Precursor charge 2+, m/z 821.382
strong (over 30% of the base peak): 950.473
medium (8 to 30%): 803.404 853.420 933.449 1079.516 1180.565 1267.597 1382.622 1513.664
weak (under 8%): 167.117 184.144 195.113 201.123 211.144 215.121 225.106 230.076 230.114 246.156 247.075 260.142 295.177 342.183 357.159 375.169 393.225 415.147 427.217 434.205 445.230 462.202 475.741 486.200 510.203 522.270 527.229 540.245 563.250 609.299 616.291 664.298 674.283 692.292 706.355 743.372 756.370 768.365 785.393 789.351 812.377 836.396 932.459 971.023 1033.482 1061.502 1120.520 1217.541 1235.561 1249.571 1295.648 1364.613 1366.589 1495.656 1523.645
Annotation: 167.117 (PP-28 internal), 195.113 (PP internal), 247.075 (MD internal), 260.142 (b2), 342.183 (PPF internal), 357.159 (b3-18), 375.169 (b3), 393.225 (y3), 427.217 (y7^2+), 434.205 (a4), 462.202 (b4), 475.741 (y8^2+), 522.270 (y4), 563.250 (b5), 609.299 (y5), 664.298 (a6), 674.283 (b6-18), 692.292 (b6), 756.370 (y6), 789.351 (b7), 812.377 (p-18^2+), 836.396 (y7-17), 853.420 (y7), 932.459 (y8-18), 933.449 (y8-17), 950.473 (y8), 1061.502 (y9-18), 1079.516 (y9), 1180.565 (y10), 1267.597 (y11), 1364.613 (y12-18), 1382.622 (y12), 1495.656 (y13-18), 1513.664 (y13)
Top candidate: KMDSTEPPFSEARF [0.99]
Monoisotopic mass: 1640.7505 Da; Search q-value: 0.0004; Source protein: Elongation factor 1-alpha (eef-1A.1, P53013); Position in protein: 154-167; Protein's organism: Caenorhabditis elegans; Measured neutral mass: 1640.749 Da; Stretches of unproven order: A12-F14

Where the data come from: The material is from Caenorhabditis elegans. Conditions of this sample: strain: syp-4::ha(ie29); gfp::cosa-1(meIs8); genotype: HA-tagged SYP-4, GFP-tagged COSA-1; material: meiotic nuclei from germline; time: young adult (48 hours after L1); medium: peptone-enriched nematode growth medium with E. coli OP50; treatment: bait: anti-HA antibody (SYP-4::HA); extract: anti-HA immunoprecipitation, in-gel digestion. The sample was digested using chymotrypsin.